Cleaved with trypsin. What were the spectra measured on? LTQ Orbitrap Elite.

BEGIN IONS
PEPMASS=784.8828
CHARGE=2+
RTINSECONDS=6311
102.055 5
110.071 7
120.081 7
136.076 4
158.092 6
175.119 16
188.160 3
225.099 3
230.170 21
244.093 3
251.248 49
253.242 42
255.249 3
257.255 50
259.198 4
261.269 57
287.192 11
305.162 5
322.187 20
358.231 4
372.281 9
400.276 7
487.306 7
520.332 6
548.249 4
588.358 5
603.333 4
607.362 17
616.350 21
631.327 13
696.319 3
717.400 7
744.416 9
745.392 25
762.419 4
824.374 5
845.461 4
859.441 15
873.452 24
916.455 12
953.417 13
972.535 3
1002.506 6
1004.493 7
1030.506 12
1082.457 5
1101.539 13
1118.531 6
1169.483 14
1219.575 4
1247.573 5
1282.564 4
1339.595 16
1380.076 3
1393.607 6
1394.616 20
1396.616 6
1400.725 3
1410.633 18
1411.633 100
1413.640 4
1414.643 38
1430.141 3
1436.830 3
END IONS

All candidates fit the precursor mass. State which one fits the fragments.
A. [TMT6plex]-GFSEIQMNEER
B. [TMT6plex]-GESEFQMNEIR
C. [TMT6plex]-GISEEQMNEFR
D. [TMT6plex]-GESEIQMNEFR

C

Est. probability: 0.99
Fragment matches:
102.055,Imm-E
120.081,Imm-F
158.092,y1-NH3
175.119,y1
230.170,cleaved tag
259.198,a1
287.192,b1
305.162,y2-NH3
322.187,y2
372.281,a2
400.276,b2
487.306,b3
548.249,y4-NH3
588.358,a4
616.350,b4
696.319,y5
717.400,a5
745.392,b5
824.374,y6
845.461,a6
873.452,b6
953.417,y7
1004.493,b7
1082.457,y8
1118.531,b8
1169.483,y9
1219.575,a9
1247.573,b9
1282.564,y10